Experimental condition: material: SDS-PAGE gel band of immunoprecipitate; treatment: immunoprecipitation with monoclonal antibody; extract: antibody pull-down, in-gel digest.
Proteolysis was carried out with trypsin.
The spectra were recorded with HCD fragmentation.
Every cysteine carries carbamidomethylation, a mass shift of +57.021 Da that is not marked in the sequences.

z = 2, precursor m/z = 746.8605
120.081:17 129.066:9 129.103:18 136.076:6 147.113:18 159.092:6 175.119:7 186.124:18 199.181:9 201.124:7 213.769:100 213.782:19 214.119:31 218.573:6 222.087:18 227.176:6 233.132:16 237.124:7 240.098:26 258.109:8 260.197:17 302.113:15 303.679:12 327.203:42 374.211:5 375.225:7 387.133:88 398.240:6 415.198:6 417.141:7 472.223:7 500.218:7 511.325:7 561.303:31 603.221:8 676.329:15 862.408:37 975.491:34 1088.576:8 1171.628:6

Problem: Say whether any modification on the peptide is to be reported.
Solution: Yes, this peptide carries oxidation on M3.

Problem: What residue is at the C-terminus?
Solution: Lysine (K)

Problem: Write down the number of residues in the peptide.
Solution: 11 residues in total.

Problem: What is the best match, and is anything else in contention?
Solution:
  EQM[Oxidation]ILWDWDLK (0.99)

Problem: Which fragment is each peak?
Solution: y1 147.113; y2 260.197; y3 375.225; y4 561.303; y5 676.329; y6 862.408; y7 975.491; y8 1088.576; b2 258.109; y1-H2O 129.103; b2-H2O 240.098; b3-H2O 387.133; b4-H2O 500.218; int. IL-CO 199.181; int. IL 227.176; int. WD 302.113; int. M[Oxidation]IL 374.211; int. LWD 415.198; int. DWD 417.141; int. WDWD 603.221; imm(W) 159.092